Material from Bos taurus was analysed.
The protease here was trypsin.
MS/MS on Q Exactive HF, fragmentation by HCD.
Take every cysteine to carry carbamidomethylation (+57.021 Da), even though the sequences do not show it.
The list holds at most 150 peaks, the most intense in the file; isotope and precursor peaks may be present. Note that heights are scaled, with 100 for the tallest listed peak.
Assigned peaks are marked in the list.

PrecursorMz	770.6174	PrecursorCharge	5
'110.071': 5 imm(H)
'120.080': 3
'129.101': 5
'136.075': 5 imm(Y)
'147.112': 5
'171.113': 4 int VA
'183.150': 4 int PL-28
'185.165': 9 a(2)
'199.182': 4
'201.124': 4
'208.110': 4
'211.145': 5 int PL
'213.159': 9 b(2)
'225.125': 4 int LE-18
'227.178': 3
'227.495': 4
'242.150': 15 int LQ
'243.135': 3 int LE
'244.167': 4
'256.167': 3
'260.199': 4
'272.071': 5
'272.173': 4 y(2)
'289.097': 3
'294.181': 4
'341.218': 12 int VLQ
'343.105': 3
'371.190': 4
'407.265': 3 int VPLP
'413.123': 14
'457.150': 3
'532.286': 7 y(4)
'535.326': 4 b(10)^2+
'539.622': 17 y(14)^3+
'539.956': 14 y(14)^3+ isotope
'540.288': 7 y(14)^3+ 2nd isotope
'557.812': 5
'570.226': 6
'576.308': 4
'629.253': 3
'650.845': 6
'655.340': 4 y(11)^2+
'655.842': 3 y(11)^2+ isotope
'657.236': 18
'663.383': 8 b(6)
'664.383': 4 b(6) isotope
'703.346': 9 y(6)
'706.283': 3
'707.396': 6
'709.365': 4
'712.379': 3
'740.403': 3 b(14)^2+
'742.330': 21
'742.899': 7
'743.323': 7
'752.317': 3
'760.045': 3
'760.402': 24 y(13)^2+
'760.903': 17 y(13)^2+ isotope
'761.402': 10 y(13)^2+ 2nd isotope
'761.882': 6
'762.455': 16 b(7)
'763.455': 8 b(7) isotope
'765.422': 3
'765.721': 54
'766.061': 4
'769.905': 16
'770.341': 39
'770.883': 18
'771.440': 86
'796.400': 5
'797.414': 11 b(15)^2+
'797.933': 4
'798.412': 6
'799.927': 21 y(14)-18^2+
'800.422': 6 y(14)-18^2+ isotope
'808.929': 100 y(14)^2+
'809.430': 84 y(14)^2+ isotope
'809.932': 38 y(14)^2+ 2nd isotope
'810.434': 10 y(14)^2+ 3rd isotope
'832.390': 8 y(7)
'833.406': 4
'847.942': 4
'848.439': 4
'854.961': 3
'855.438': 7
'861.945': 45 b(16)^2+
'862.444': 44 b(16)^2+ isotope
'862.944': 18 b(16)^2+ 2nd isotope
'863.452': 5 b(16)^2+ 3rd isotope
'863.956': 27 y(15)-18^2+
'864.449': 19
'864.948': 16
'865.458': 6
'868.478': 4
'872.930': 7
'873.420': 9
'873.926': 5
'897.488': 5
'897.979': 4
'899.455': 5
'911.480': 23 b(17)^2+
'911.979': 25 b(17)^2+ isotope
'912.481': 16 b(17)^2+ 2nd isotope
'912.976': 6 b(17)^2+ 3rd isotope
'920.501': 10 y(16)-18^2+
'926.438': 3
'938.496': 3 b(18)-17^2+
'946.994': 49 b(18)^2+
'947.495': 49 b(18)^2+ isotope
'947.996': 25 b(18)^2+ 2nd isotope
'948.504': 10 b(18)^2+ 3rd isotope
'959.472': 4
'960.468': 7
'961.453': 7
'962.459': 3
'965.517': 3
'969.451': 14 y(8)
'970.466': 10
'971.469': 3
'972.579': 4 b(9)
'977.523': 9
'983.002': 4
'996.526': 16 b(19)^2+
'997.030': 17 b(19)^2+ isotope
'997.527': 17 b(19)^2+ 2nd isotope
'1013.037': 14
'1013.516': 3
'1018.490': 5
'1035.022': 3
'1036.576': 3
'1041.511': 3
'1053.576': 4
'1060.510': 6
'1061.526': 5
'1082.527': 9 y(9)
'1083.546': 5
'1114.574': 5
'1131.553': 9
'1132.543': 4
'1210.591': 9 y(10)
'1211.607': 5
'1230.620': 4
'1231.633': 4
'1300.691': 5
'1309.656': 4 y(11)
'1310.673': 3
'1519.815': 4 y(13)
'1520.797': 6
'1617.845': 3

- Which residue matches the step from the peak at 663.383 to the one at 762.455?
  Here the gap is 99.072, a match for valine (V) with its residue mass of 99.068.

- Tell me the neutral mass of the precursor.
  In daltons, 3848.051, from (m/z − 1.00728) × 5.

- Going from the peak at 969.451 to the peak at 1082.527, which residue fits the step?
  Gap 113.076: leucine or isoleucine (L/I), residue mass 113.084.

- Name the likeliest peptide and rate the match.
  1. VLLEAHVPLPHGTDNEVAVLQPPLVQLHEGNPYPR - firm, 99%